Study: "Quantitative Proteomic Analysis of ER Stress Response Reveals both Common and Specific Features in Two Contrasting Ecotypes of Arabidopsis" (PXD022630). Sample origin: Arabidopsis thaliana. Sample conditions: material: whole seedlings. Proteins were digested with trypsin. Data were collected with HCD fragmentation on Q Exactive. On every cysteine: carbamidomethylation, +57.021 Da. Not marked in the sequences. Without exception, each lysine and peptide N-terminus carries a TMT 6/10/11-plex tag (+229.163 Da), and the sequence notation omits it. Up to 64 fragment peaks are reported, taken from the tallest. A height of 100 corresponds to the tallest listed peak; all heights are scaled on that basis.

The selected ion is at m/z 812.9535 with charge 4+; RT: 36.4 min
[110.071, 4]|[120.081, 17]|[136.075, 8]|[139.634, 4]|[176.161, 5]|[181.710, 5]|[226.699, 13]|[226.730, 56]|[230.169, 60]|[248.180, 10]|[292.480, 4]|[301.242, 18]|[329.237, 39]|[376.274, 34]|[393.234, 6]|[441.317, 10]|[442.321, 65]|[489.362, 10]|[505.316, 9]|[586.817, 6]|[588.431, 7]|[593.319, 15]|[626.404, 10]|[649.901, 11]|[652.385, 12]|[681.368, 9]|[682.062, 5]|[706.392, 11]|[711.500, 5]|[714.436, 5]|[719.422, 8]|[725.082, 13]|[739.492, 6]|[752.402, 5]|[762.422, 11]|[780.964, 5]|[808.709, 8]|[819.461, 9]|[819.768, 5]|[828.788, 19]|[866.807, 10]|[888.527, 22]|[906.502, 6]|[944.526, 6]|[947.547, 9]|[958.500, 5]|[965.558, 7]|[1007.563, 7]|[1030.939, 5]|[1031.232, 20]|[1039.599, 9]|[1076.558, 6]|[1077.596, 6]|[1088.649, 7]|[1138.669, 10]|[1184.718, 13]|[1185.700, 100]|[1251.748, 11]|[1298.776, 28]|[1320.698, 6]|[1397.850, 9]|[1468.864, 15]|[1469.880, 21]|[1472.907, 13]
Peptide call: YAELLGAEERPLKPEEAELFEK (confidence 0.99)
Chemical formula: C140[13C]12H241N30[15N]3O44
Mass error: -3.1 ppm
From protein: Serine protease SPPA, chloroplastic (SPPA, Q9C9C0)
Location: 511-532
Species: Arabidopsis thaliana
Order not fixed by the main ion series: A2-E3, G6-A7, P11-K13, P14-E16, A17-E18
Identified fragments: 120.081 is Imm-F | 136.075 is Imm-Y | 230.169 is intact tag | 376.274 is y1 | 393.234 is b1 | 505.316 is y2 | 593.319 is b3 | 652.385 is y3 | 681.368 is b10^2 | 682.062 is y13^3 | 706.392 is b4 | 725.082 is y14^3 | 808.709 is p-NH3^4 | 819.461 is b5 | 828.788 is b18^3 | 944.526 is y12^2 | 947.547 is b7 | 958.500 is b21^3 | 965.558 is y6 | 1076.558 is b8 | 1077.596 is y7-NH3 | 1320.698 is y9